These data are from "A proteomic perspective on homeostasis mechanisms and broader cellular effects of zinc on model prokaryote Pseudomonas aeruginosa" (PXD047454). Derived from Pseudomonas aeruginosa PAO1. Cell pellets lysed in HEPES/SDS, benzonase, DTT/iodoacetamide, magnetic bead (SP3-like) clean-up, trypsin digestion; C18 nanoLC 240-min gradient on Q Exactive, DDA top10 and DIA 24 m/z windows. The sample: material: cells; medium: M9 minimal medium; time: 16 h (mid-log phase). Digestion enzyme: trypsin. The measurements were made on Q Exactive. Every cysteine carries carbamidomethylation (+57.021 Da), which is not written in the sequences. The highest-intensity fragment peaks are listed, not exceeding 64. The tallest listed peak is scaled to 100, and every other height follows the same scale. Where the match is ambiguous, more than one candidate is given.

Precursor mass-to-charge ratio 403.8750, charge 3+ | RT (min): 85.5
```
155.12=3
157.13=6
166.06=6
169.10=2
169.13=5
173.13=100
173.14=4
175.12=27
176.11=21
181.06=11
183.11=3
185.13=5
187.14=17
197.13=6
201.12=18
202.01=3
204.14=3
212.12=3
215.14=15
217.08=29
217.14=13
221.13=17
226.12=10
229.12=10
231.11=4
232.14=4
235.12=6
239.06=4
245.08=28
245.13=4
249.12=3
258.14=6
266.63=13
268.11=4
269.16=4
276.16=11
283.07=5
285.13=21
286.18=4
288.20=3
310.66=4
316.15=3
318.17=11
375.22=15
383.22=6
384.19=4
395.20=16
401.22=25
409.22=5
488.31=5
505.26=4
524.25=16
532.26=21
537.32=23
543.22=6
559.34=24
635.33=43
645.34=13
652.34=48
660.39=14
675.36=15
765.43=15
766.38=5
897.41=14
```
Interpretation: SLDEIDSFRK (secure, 99%)
Modifications: none
Formula: C52H84N14O19
Calculated mass: 1208.6037 Da
Mass error: -0.5 ppm
Explained intensity: 35%
Backbone bonds with an ion: 6 of 9
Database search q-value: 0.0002
Protein match: Tyrosine--tRNA ligase 2 (tyrS2, Q9I5Q3)
Protein positions: 267-276
Order not shown by the fragments: S1-L2, S7-R9
Matched peaks:
173.13 → a2
652.34 → y5
635.33 → y5-NH3
537.32 → y4
532.26 → b9 2+
201.12 → b2
765.43 → y6
383.22 → y6 2+
269.16 → y4 2+
505.26 → y8 2+
316.15 → b3
183.11 → b2-H2O